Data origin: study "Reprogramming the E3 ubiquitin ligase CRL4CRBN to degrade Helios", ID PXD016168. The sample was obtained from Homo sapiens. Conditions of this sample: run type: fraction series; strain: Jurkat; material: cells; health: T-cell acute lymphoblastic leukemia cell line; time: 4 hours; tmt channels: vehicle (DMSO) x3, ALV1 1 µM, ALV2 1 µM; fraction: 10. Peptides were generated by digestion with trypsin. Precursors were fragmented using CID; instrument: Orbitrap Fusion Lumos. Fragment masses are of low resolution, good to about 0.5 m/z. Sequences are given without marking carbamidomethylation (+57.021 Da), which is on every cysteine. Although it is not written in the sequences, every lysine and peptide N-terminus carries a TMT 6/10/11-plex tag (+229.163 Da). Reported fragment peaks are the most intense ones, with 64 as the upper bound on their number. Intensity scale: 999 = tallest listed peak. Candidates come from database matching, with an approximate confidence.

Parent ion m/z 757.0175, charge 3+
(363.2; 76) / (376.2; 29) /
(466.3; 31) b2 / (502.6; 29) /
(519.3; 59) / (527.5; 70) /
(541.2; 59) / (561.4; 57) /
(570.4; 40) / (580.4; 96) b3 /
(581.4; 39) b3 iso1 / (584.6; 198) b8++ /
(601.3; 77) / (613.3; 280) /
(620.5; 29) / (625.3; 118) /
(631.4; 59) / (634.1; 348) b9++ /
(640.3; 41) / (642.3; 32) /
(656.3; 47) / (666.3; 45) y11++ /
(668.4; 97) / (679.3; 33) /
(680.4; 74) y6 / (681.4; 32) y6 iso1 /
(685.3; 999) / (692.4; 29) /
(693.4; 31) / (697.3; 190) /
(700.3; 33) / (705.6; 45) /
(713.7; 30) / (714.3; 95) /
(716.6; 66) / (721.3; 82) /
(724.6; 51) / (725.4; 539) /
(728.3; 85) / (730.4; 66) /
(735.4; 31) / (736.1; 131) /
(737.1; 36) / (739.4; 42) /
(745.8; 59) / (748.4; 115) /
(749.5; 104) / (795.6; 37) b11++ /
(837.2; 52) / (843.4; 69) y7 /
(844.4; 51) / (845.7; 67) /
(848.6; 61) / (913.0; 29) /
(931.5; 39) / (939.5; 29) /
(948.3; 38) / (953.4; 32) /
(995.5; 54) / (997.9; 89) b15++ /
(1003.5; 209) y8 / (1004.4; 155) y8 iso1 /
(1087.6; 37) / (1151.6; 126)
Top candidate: VHNPCTDNVCYSM(ox)AVTR
Probability correct: 0.99
Calculated mass: 2268.0288 Da
Bond coverage: 8 of 16
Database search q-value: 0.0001
Organism: Homo sapiens
Measured neutral mass: 2268.031 Da